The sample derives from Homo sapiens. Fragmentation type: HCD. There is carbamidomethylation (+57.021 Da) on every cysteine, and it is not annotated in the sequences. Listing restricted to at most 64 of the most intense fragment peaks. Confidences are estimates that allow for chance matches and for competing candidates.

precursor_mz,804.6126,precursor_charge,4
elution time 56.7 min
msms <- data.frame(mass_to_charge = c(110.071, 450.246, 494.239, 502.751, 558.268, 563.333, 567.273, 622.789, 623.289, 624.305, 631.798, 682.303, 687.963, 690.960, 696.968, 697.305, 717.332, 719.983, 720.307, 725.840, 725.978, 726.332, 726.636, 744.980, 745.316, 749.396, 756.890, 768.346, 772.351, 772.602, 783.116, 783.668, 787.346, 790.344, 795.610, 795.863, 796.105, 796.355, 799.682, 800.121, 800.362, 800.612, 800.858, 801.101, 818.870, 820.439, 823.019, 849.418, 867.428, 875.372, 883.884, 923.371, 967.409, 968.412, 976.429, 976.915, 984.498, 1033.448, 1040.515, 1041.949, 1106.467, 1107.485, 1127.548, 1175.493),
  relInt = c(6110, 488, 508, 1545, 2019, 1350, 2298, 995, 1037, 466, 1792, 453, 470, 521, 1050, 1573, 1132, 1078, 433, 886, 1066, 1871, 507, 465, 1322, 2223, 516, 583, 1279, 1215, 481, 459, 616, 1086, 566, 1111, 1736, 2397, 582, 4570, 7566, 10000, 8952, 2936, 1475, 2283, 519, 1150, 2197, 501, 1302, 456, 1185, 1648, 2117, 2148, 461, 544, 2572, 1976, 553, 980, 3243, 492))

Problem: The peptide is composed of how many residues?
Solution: Number of residues: 29.

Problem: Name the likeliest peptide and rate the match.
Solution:
* EPERQVQHEESTEGEADHSGYAGELGFRA: 99%

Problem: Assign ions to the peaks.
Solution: 110.071: H immonium, 450.246: y4+, 494.239: b4-H2O+, 502.751: b8++, 558.268: b9-H2O++, 563.333: y5+, 567.273: b9++, 622.789: b10-H2O++, 623.289: b5-NH3+, 624.305: y12-NH3++, 631.798: b10++, 696.968: b18+++, 697.305: b18+++ M+1, 717.332: b12-NH3++, 725.840: b12++, 725.978: b19+++, 744.980: b20+++, 749.396: y7+, 772.351: y28++++, 772.602: y28++++ M+1, 783.668: y22+++, 790.344: b13++, 800.121: prec-H2O++++, 800.362: prec-NH3++++, 800.612: prec-NH3++++ M+1, 800.858: prec-NH3++++ M+2, 818.870: b14++, 820.439: y8+, 823.019: b22+++, 849.418: b7-H2O+, 867.428: b7+, 967.409: b17-H2O++, 968.412: y19-H2O++, 976.429: b17++, 1033.448: y20-NH3++, 1040.515: y10+, 1041.949: y20++, 1106.467: y21++, 1127.548: y11+